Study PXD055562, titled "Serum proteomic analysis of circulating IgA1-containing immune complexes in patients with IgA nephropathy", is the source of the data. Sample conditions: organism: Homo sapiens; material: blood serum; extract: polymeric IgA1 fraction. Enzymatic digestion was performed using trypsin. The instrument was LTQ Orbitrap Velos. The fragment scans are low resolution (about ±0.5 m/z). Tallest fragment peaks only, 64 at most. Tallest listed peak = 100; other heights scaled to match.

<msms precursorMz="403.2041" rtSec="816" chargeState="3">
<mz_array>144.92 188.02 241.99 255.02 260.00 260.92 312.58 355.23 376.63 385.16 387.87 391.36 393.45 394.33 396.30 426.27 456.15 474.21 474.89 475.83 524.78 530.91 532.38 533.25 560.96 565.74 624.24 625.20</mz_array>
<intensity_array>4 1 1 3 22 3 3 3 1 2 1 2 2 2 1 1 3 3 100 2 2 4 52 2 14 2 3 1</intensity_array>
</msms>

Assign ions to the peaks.
624.24 (y5), 312.58 (y5²⁺), 474.89 (y8²⁺), 532.38 (y9²⁺), 355.23 (y9³⁺), 560.96 (y10²⁺), 144.92 (b2), 260.00 (b3), 456.15 (b5), 474.21 (b9²⁺), 530.91 (b10²⁺), 625.20 (y5 13C)

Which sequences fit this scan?
SGDPVKPEHLE
Match confidence: high, 99%
Lower-ranked matches: n/a

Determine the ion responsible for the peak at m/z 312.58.
The ion y5²⁺ gives the peak at m/z 312.58; it corresponds to the last 5 residues (PEHLE), charge 2+.

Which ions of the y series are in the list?
y5, y8, y9 and y10.

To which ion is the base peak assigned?
The signal at m/z 474.89 corresponds to y8²⁺, namely the last 8 residues (PVKPEHLE), charge 2+.

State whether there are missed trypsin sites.
Count: 0.